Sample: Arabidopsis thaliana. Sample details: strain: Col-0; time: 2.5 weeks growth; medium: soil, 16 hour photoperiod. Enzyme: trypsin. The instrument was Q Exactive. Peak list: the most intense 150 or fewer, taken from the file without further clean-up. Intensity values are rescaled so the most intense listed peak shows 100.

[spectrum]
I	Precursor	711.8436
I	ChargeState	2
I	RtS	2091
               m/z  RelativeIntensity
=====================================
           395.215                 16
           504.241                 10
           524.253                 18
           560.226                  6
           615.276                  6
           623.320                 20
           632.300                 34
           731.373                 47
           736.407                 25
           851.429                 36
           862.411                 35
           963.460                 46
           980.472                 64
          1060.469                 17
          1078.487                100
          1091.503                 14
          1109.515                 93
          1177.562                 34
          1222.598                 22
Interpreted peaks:
| m/z | ion |
|---|---|
| 524.253 | y4 |
| 623.320 | y5 |
| 736.407 | y6 |
| 851.429 | y7 |
| 980.472 | y8 |
| 1109.515 | y9 |
| 1222.598 | y10 |
| 1091.503 | y9-H2O |
Peptide: EAIEEDLVEGYR
Est. probability: 99%
Modified residues: none | Calculated mass: 1421.6674 Da | Precursor mass error: +3.7 ppm | Share of listed intensity explained: 46% | Bond coverage: 7 of 11 | From protein: NAD-dependent malic enzyme 1, mitochondrial (NAD-ME1, Q9SIU0) | Protein positions: 576-587 | Taxon: Arabidopsis thaliana | Precursor neutral mass: 1421.673 Da | Stretches of unproven order: E1-A2, E9-R12
Probably co-isolated: DEVDTMVQEAER [z=2] - y4 504.241, y5 632.300, y6 731.373, y7 862.411, y8 963.460, y9 1078.487, y10 1177.562